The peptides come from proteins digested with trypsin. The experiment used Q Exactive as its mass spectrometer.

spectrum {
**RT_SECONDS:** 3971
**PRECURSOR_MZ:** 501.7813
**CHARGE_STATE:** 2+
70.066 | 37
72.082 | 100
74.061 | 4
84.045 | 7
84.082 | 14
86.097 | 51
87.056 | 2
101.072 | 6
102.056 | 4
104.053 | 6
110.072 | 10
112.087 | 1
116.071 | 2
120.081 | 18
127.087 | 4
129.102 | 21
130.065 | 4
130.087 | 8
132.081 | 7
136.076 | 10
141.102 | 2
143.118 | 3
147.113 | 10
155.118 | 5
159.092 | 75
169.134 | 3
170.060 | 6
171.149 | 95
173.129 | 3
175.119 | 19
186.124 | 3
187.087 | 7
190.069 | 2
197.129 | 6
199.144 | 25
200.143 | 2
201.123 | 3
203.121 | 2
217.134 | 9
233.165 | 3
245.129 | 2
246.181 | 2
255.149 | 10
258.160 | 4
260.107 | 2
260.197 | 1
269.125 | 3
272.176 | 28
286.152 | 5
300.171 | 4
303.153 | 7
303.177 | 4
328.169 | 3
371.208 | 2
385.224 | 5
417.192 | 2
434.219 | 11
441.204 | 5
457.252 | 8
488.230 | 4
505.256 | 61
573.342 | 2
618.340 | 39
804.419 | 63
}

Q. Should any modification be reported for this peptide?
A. None.

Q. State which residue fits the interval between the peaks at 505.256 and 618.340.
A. Observed 113.084, residue mass 113.084, matched to leucine or isoleucine (L/I).

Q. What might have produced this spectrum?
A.
* VVWIAMQR	99%

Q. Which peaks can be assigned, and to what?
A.
ion	m/z
y1	175.12
y2	303.18
y3	434.22
y4	505.26
y5	618.34
y6	804.42
b2	199.14
b3	385.22
y2-NH3	286.15
y3-NH3	417.19
y4-NH3	488.23
a2	171.15
internal MQ	260.11
internal WI-CO	272.18
internal WI	300.17
internal WIA	371.21
V immonium	72.08
Q-NH3 immonium	84.05
L/I immonium	86.10
Q immonium	101.07
M immonium	104.05
R-NH3 immonium	112.09
W immonium	159.09

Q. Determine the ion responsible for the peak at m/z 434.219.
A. The ion observed at m/z 434.219 is y3. It represents the last 3 residues (MQR), charge 1+.